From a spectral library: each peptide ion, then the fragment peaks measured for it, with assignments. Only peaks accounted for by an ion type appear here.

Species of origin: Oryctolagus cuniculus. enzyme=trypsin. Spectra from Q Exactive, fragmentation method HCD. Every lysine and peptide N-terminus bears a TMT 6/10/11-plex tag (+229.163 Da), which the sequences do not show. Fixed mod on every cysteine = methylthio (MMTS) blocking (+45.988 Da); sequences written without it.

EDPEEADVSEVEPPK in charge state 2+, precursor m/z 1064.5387
102.055[43] (immonium E) | 227.102[49] (PE internal) | 230.170[470] (cleaved tag) | 331.217[126] (a1) | 359.212[123] (b1) | 376.275[585] (y1) | 473.328[300] (y2) | 474.239[999] (b2)
542.208[91] (PEEAD internal) | 552.369[59] (y3-H2O) | 570.380[819] (y3) | 672.338[60] (a4) | 681.410[79] (y4-H2O) | 700.331[62] (b4) | 801.379[53] (a5) | 829.376[117] (b5)
900.415[75] (b6) | 1015.440[261] (b7) | 1114.510[67] (b8) | 1115.506[77] (b8 iso1) | 1201.544[56] (b9) | 1330.575[87] (b10) | 1558.679[130] (b12)
Probability: 0.99

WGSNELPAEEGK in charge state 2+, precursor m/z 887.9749
230.170[999] (cleaved tag) | 376.275[183] (y1) | 388.254[142] (a1) | 416.249[225] (b1) | 433.296[241] (y2) | 532.308[93] (a3) | 560.302[93] (b3) | 562.337[146] (y3)
646.349[53] (a4) | 674.343[104] (b4) | 691.383[60] (y4) | 762.422[52] (y5) | 775.392[183] (a5) | 803.388[521] (b5) | 859.471[710] (y6) | 878.963[64] (precursor-H2O++)
879.465[79] (precursor-NH3++) | 916.470[235] (b6) | 972.553[124] (y7) | 1213.609[80] (b9) | 1342.657[100] (b10) | 1359.685[131] (y11)
Probability: 0.99

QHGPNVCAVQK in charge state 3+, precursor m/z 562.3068
110.072[238] (immonium H) | 155.081[80] (GP internal) | 184.108[68] (PN-CO internal) | 212.103[213] (PN internal) | 221.040[46] (CA internal) | 230.170[651] (cleaved tag) | 244.157[82] (y2-NH3++) | 248.147[199] (b2++)
269.124[85] (GPN internal) | 276.658[428] (b3++) | 311.170[63] (PNV internal) | 325.185[192] (b4++) | 330.233[113] (a1) | 358.229[404] (b1) | 376.275[493] (y1) | 382.206[999] (b5++)
431.740[334] (b6++) | 467.292[138] (a2) | 487.307[159] (y2-NH3) | 495.287[505] (b2) | 504.334[683] (y2) | 506.238[110] (b7++) | 524.314[57] (a3) | 552.309[426] (b3)
603.402[264] (y3) | 674.439[250] (y4) | 763.405[82] (b5) | 823.437[223] (y5) | 862.472[60] (b6)
Probability: 0.99

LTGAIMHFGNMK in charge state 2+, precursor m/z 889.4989
110.072[134] (immonium H) | 230.170[999] (cleaved tag) | 315.260[147] (a1) | 343.254[244] (b1) | 376.274[381] (y1) | 444.301[166] (b2) | 501.323[185] (b3) | 507.316[125] (y2)
544.366[152] (a4) | 572.361[405] (b4) | 678.379[180] (y4) | 685.442[296] (b5) | 816.483[330] (b6) | 825.446[220] (y5) | 880.988[91] (precursor-NH3++) | 953.537[153] (b7)
962.507[264] (y6) | 1093.542[156] (y7)
Probability: 0.99

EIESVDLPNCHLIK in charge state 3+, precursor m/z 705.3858
110.071[879] (immonium H) | 212.103[404] (PN internal) | 230.169[276] (cleaved tag) | 359.212[315] (b1) | 376.277[395] (y1) | 489.359[683] (y2) | 550.297[224] (y7++) | 602.443[521] (y3)
688.370[362] (b4) | 902.462[999] (b6)
Probability: 0.99